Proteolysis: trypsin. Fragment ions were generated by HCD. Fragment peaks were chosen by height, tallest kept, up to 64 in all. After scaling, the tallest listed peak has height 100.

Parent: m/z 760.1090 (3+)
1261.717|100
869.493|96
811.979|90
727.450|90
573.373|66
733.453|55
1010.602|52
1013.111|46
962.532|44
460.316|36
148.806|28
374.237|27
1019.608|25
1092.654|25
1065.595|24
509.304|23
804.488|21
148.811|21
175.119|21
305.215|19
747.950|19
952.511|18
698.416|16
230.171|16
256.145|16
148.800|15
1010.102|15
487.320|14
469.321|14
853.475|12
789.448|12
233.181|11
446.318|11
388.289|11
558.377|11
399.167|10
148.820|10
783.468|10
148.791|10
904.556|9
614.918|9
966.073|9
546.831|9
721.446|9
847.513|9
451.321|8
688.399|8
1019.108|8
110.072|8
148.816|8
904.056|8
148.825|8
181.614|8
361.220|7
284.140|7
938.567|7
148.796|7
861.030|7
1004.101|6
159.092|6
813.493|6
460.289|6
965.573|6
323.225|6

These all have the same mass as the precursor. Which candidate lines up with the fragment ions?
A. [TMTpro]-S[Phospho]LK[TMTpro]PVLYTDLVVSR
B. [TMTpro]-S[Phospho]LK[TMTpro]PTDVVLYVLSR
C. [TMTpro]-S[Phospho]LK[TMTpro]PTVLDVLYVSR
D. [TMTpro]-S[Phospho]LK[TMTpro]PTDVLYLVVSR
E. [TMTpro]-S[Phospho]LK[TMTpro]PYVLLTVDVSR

A, that is, [TMTpro]-S[Phospho]LK[TMTpro]PVLYTDLVVSR.

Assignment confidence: 0.99
Fragment ions:
175.119	y1
305.215	whole tag
361.220	y3
460.289	y4
460.316	b3-H3PO4^2
487.320	b2-H3PO4
509.304	b3^2
558.377	b5-H3PO4^2
573.373	y5
614.918	b6-H3PO4^2
688.399	y6
727.450	precursor-H3PO4^3
789.448	y7
804.488	b9-H3PO4^2
847.513	y12^2
853.475	b9^2
861.030	b10-H3PO4^2
904.056	y13^2
904.556	y13^2 M+1
952.511	y8
1065.595	y9
1261.717	y11